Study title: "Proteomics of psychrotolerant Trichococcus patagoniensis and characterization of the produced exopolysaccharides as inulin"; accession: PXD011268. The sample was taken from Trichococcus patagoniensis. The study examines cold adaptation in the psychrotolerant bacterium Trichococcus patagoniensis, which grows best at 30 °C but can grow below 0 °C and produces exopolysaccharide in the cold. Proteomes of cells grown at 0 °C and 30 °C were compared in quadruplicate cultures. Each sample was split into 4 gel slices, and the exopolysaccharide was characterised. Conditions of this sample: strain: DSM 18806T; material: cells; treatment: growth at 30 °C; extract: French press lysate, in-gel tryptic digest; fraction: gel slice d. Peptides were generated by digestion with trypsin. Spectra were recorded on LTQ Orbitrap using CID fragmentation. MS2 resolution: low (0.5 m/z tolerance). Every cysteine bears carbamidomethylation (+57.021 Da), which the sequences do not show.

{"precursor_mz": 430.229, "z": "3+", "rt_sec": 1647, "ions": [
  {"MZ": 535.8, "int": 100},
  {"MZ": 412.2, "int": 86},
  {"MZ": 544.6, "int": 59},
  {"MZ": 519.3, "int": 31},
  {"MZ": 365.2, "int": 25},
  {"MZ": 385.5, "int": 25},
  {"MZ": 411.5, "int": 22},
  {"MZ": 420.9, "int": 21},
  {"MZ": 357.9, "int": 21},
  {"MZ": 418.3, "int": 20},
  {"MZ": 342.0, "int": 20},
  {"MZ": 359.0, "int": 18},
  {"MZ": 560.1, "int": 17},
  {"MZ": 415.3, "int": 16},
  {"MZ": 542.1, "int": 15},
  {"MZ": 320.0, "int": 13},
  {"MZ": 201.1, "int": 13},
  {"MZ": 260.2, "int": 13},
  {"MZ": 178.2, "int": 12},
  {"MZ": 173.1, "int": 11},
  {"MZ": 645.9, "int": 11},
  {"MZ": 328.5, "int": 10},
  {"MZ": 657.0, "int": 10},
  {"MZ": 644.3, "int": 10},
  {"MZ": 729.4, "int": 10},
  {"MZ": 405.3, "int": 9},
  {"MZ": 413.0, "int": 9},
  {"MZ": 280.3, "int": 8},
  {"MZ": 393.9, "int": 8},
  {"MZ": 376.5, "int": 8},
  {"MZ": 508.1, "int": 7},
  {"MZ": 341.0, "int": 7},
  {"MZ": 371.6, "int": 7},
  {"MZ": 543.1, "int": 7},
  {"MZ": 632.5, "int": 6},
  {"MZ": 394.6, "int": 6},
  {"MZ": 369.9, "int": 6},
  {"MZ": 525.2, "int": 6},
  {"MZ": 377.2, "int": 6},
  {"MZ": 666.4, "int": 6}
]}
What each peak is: a2+ = 173.1, b2+ = 201.1, y4++ = 260.2, y6++ = 365.2, y3+ = 405.3, y4+ = 519.3, y10-H2O++ = 535.8, y10++ = 544.6, y6+ = 729.4
Assignment: SLGSNTPINMVR
Confidence in the match: 99%
Molecular formula: C53H93N17O18S; Calculated monoisotopic mass: 1287.6605 Da; Explained intensity: 38%; Bond coverage: 4 of 11; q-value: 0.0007; Source protein: Small ribosomal subunit protein uS5 (rpsE, A0A2T5IP79); Location: 127-138; Taxon: Trichococcus patagoniensis; Observed mass: 1287.665 Da; Stretches of unproven order: S1-L2, G3-T6, P7-I8, M10-R12